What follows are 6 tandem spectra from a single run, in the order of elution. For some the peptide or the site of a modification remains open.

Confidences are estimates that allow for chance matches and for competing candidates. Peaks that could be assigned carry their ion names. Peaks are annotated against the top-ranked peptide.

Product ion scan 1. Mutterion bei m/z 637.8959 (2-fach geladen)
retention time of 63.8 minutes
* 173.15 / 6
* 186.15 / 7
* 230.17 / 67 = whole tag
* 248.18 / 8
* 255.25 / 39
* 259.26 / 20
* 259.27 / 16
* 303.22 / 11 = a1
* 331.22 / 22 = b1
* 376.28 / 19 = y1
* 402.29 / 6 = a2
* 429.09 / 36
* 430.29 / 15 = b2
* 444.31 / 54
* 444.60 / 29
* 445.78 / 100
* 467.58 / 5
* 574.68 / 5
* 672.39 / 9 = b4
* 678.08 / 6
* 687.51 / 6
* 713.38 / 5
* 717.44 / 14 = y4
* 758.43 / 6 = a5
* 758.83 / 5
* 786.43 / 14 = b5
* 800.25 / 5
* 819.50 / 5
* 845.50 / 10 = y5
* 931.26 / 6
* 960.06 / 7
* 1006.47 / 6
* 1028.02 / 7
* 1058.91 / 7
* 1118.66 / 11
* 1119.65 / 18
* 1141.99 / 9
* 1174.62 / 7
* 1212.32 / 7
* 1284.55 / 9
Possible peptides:
#1 [TMT6plex]-TVQNNLK[TMT6plex] (confidence 90%)
Molecular formula: C50[13C]8H101N13[15N]2O16 | Matched intensity: 30% | Cleavages seen: 6 of 6 | Neutral mass: 1273.777 Da

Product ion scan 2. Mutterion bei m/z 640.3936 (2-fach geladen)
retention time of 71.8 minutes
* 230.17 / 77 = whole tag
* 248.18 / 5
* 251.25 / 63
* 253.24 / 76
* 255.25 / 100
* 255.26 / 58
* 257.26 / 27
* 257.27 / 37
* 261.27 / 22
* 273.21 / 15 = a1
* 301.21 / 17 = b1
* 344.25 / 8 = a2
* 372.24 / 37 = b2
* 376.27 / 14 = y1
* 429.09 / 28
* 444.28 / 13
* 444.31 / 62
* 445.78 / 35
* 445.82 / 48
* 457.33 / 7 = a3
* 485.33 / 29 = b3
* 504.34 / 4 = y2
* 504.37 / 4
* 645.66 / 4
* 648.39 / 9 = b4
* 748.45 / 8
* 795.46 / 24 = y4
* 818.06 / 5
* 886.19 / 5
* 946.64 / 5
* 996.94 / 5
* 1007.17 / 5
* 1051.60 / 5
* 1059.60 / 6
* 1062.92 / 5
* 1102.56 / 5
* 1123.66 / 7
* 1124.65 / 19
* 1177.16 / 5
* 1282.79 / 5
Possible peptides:
#1 [TMT6plex]-AAIYQQK[TMT6plex] (confidence 80%)
Neutral mass: 1278.773 Da

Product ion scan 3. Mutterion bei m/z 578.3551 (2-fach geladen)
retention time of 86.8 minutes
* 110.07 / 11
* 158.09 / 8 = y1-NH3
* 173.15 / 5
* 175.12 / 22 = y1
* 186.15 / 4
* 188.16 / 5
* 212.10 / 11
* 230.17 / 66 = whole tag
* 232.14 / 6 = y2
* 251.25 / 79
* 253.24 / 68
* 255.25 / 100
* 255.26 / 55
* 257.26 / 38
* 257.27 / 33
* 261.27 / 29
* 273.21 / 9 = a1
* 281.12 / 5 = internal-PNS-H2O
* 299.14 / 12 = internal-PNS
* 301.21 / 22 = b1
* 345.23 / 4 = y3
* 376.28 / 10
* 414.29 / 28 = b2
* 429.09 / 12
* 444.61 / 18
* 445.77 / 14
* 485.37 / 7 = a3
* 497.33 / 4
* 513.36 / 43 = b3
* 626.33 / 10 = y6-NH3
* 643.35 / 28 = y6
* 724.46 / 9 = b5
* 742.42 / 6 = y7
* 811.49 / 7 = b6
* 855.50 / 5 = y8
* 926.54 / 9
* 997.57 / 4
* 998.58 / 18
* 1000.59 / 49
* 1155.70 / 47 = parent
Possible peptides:
#1 [TMT6plex]-AIVPNSLGR (confidence 95%)
Molecular formula: C48[13C]4H91N14[15N]O14 | Matched intensity: 37% | Cleavages seen: 7 of 8 | Neutral mass: 1154.696 Da

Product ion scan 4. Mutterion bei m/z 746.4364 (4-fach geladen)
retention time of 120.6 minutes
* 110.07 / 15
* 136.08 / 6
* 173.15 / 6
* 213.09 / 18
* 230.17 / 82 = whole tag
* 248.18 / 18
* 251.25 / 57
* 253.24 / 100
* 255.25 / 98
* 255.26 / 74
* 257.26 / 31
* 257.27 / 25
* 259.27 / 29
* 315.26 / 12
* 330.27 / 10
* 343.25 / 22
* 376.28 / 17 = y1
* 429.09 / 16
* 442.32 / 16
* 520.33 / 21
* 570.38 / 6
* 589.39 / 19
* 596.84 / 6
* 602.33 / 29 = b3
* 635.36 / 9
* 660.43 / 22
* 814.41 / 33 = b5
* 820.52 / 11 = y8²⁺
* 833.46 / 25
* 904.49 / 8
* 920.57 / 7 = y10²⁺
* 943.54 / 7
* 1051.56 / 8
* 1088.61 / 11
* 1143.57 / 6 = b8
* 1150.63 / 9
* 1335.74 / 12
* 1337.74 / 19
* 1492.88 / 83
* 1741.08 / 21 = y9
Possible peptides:
#1 [Acetyl]-SDK[TMT6plex]PDISEVTSFDK[TMT6plex]SK[TMT6plex]LK[TMT6plex] (confidence 90%)
Molecular formula: C122[13C]16H228N26[15N]4O41 | Matched intensity: 20% | Cleavages seen: 6 of 17 | Neutral mass: 2981.716 Da

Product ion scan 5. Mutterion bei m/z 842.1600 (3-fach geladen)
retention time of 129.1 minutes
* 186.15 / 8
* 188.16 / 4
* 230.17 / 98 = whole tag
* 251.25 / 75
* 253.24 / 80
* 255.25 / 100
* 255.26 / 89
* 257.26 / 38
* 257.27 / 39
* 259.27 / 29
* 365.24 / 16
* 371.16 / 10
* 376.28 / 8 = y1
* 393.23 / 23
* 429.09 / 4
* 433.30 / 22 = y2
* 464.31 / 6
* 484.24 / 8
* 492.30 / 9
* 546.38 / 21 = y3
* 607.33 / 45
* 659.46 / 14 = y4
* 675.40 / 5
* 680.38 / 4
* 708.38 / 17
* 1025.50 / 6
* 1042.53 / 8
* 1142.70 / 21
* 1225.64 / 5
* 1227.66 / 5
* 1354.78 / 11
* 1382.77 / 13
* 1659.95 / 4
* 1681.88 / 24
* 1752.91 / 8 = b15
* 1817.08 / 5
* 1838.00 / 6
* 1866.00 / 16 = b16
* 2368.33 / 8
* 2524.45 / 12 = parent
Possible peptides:
#1 [TMT6plex]-GM[Oxidation]NVLGIVIFSATM[Oxidation]GLLLGK[TMT6plex] (confidence 70%)
Neutral mass: 2523.458 Da

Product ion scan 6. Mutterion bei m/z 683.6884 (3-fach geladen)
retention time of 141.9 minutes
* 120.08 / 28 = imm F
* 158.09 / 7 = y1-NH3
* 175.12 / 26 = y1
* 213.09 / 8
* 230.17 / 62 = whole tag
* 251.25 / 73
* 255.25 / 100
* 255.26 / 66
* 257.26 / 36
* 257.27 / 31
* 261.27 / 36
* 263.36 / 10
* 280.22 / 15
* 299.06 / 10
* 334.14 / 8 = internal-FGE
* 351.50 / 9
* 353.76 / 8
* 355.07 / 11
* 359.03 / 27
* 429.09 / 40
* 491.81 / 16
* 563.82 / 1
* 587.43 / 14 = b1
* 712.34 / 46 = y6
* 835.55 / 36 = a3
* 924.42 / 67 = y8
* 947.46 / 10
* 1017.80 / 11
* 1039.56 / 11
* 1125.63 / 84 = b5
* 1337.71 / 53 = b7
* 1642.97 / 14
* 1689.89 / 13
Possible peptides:
#1 [TMT6plex]-K[TMT6plex]FEFDPDFGFGER (confidence 70%)
Neutral mass: 2048.043 Da

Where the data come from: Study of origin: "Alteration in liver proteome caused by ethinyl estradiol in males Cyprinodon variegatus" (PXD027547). The sample was obtained from Cyprinodon variegatus. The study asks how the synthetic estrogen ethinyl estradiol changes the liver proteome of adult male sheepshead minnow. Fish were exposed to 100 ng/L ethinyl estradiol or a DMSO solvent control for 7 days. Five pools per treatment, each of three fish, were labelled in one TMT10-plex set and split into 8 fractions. Sample conditions: run type: fraction series; material: liver; sex: male; TMT mix: 5 ethinyl estradiol 100 ng/L pools and 5 solvent control (DMSO) pools; time: 7 days exposure. The sample was digested using trypsin. Note that the instrument was LTQ Orbitrap Elite.